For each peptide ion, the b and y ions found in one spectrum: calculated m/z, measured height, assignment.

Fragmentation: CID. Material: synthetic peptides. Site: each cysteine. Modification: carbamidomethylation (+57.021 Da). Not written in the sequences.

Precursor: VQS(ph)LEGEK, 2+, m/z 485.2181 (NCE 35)
147.113=2 y1
228.134=23 b2
276.155=1 y2
333.177=19 y3
395.133=4 b3
435.684=100 y7²⁺
462.219=14 y4
575.304=11 y5
637.259=5 b5
742.302=59 y6
823.323=1 b7
870.360=1 y7

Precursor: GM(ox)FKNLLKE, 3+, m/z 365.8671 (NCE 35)
148.060=3 y1
195.123=2 y3²⁺
205.064=13 b2
240.617=5 b4²⁺
251.665=9 y4²⁺
276.155=14 y2
297.639=6 b5²⁺
308.687=8 y5²⁺
352.133=4 b3
354.181=30 b6²⁺
372.734=3 y6²⁺
389.239=58 y3
410.723=3 b7²⁺
446.269=100 y7²⁺
474.770=2 b8²⁺
480.228=7 b4
502.324=9 y4
519.786=1 y8²⁺
594.270=11 b5
616.366=5 y5
707.354=3 b6
820.439=1 b7

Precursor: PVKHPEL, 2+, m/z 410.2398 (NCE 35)
132.102=7 y1
197.128=13 b2
261.145=2 y2
312.179=1 y5²⁺
325.223=19 b3
344.692=100 b6²⁺
358.197=52 y3
361.713=2 y6²⁺
462.282=11 b4
495.256=11 y4
559.335=3 b5
623.351=37 y5
688.378=17 b6
722.420=9 y6

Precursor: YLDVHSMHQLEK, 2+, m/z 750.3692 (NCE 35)
276.155=6 y2
277.155=11 b2
358.174=2 b6²⁺
389.239=14 y3
392.182=41 b3
393.202=15 y6²⁺
436.718=2 y7²⁺
491.250=11 b4
492.224=4 b8²⁺
505.248=19 y8²⁺
517.298=17 y4
554.782=68 y9²⁺
556.253=17 b9²⁺
612.795=88 b10²⁺
628.309=41 b5
654.357=31 y5
668.838=32 y11²⁺
677.316=72 b11²⁺
715.341=20 b6
785.397=21 y6
846.381=17 b7
872.429=94 y7
983.440=25 b8
1009.488=100 y8
1108.557=16 y9
1111.499=17 b9
1223.584=21 y10
1224.583=27 b10
1353.626=19 b11

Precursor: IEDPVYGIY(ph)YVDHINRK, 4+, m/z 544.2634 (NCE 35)
223.138=1 y5³⁺
243.134=12 b2
261.480=2 y6³⁺
294.503=1 y7³⁺
303.214=1 y2
334.204=12 y5²⁺
358.161=9 b3
391.717=3 y6²⁺
417.257=3 y3
429.868=10 y9³⁺
441.251=7 y7²⁺
455.214=15 b4
467.562=22 y10³⁺
486.569=91 y11³⁺
522.783=18 y8²⁺
530.341=19 y4
554.282=44 b5
573.947=1 y13³⁺
606.298=30 y14³⁺
644.298=100 y9²⁺
667.400=5 y5
676.647=2 b16³⁺
687.654=13 y16³⁺
700.840=36 y10²⁺
717.345=20 b6
729.350=74 y11²⁺
774.367=20 b7
782.427=2 y6
810.882=79 y12²⁺
860.416=6 y13²⁺
879.395=1 b14²⁺
887.451=3 b8
908.943=3 y14²⁺

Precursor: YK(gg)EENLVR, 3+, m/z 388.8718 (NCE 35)
136.074=7 immonium Y
175.119=31 y1
194.139=5 y3²⁺
203.608=15 b2²⁺
251.161=7 y4²⁺
268.129=6 b3²⁺
274.187=100 y2
315.682=12 y5²⁺
332.650=64 b4²⁺
380.203=75 y6²⁺
406.208=6 b2
446.214=35 b6²⁺
495.748=6 b7²⁺
501.314=19 y4
535.251=5 b3
630.357=5 y5
664.294=16 b4
778.337=10 b5
891.421=1 b6

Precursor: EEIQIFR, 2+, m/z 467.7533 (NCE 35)
175.119=8 y1
259.092=3 b2
282.169=3 y4²⁺
322.187=100 y2
338.711=18 y5²⁺
372.177=3 b3
403.232=2 y6²⁺
435.271=48 y3
563.330=26 y4
613.319=2 b5
676.414=7 y5
760.388=1 b6

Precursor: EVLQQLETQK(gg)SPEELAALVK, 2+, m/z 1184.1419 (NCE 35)
359.265=5 y3
430.302=7 y4
470.261=3 b4
501.340=9 y5
598.320=3 b5
614.424=7 y6
711.404=11 b6
743.466=5 y7
764.422=1 y13²⁺
828.944=1 y14²⁺
840.446=15 b7
872.509=3 y8
877.434=2 b14²⁺
933.976=1 b15²⁺
941.494=12 b8
949.515=6 y16²⁺
969.562=77 y9
1005.013=15 b17²⁺
1013.544=6 y17²⁺
1056.594=100 y10
1061.555=8 b18²⁺
1069.552=31 b9
1070.086=11 y18²⁺
1111.089=3 b19²⁺
1119.621=5 y19²⁺
1298.731=59 y11
1311.690=22 b10
1398.722=14 b11
1426.790=19 y12
1495.775=1 b12
1527.838=56 y13
1624.818=2 b13
1656.880=39 y14
1753.860=5 b14
1769.964=22 y15
1866.944=2 b15
1898.023=5 y16
1937.981=5 b16

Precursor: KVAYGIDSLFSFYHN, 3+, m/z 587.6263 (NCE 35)
228.171=2 b2
270.120=7 y2
290.629=1 y4²⁺
299.208=4 b3
316.692=1 b6²⁺
334.145=8 y5²⁺
374.205=2 b7²⁺
407.680=26 y6²⁺
417.721=6 b8²⁺
433.183=32 y3
462.271=10 b4
464.222=6 y7²⁺
474.263=42 b9²⁺
507.738=8 y8²⁺
519.293=7 b5
547.798=39 b10²⁺
565.251=46 y9²⁺
580.251=23 y4
591.314=2 b11²⁺
621.793=3 y10²⁺
632.377=7 b6
650.304=3 y11²⁺
664.848=34 b12²⁺
667.283=55 y5
731.836=4 y12²⁺
746.380=14 b13²⁺
747.404=9 b7
767.354=7 y13²⁺
814.352=100 y6
816.888=19 y14²⁺
834.436=13 b8
927.436=3 y7
947.520=21 b9
1094.588=3 b10

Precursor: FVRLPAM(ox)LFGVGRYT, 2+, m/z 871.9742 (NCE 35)
283.129=3 y2
403.245=41 b3
416.231=1 b7²⁺
439.230=3 y3
456.751=1 y8²⁺
472.773=3 b8²⁺
496.251=12 y4
516.329=21 b4
530.268=3 y9²⁺
546.307=1 b9²⁺
565.787=1 y10²⁺
574.818=4 b10²⁺
595.320=7 y5
613.382=4 b5
614.313=7 y11²⁺
624.352=4 b11²⁺
652.341=18 y6
670.855=8 y12²⁺
684.419=13 b6
730.913=100 b13²⁺
748.906=14 y13²⁺
798.440=42 y14²⁺
799.410=18 y7
812.445=68 b14²⁺
831.455=96 b7
912.494=17 y8
944.539=12 b8
1059.529=5 y9
1091.607=21 b9
1130.566=7 y10
1148.629=11 b10
1227.619=51 y11
1247.697=18 b11
1304.718=5 b12
1340.703=26 y12
1496.804=3 y13

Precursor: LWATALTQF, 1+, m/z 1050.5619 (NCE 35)
371.208=2 b3
395.193=4 y3
472.255=3 b4
508.277=7 y4
543.293=17 b5
579.314=6 y5
656.377=54 b6
680.361=12 y6
751.398=15 y7
757.424=43 b7
885.483=100 b8
937.478=2 y8

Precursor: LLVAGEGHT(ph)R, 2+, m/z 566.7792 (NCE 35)
175.119=5 y1
227.175=40 b2
326.244=21 b3
356.133=4 y2
368.642=7 y6²⁺
389.216=3 b8²⁺
397.281=13 b4
404.161=10 y7²⁺
454.302=100 b5
479.723=1 b9²⁺
493.192=8 y3
510.237=26 y9²⁺
550.213=34 y4
583.345=6 b6
640.366=4 b7
679.256=4 y5
736.277=64 y6
777.425=12 b8
807.315=56 y7
906.383=31 y8
958.439=4 b9

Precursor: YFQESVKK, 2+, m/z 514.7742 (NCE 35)
147.113=2 y1
275.208=6 y2
295.679=1 y5²⁺
311.139=24 b2
359.708=7 y6²⁺
374.276=3 y3
433.243=20 y7²⁺
439.198=9 b3
441.721=5 b7²⁺
461.308=30 y4
568.240=5 b4
590.351=34 y5
655.272=3 b5
718.409=100 y6
754.341=10 b6
865.478=14 y7
882.436=9 b7